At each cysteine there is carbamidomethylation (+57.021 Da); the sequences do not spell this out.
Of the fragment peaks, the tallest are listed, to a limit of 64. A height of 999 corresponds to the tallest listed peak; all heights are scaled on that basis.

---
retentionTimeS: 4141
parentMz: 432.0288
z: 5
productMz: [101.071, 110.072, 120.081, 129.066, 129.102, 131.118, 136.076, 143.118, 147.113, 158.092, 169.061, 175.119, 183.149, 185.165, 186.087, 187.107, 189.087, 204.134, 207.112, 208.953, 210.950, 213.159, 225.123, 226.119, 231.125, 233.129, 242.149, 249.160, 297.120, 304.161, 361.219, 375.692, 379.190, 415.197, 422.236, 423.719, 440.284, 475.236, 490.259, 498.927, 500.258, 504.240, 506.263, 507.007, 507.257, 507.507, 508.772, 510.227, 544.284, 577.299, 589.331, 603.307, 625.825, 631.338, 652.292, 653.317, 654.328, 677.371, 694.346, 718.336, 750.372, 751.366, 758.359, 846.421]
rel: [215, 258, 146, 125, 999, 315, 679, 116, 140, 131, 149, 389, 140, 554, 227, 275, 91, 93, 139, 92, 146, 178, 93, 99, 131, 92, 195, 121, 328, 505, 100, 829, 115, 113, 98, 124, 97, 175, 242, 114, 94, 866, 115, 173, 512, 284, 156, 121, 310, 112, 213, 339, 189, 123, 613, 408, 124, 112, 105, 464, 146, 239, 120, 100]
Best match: LQGQVDKHYAGLKDVAEER (99%)
PTMs: none
Molecular formula: C93H150N28O31
Calculated monoisotopic mass: 2155.1022 Da
Explained intensity: 35%
Backbone bonds with an ion: 12 of 18
Protein: Spectrin beta chain, erythrocytic (SPTB, P11277)
Location: 1664-1682
Observed mass: 2155.108 Da
Fragment assignments:
101.071  immonium Q
110.072  immonium H
136.076  immonium Y
158.092  y1-NH3
175.119  y1
225.123  b2-NH3
242.149  b2
304.161  y2
415.197  y3-H2O
423.719  y7²⁺
500.258  y9-NH3²⁺
504.240  y4
508.772  y9²⁺
544.284  y10²⁺
577.299  y15³⁺
603.307  y5
625.825  y11²⁺
694.346  y12²⁺
718.336  y6

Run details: The biological material was derived from Homo sapiens. Sample details: strain: primary erythroid progenitor (CFU-E) cells; material: whole cell lysate; clinical group: healthy donor; treatment: unstimulated, growth factor deprived; method: label-free LC-MS/MS, Q Exactive. Proteolysis was carried out with trypsin. Which fragmentation method? HCD.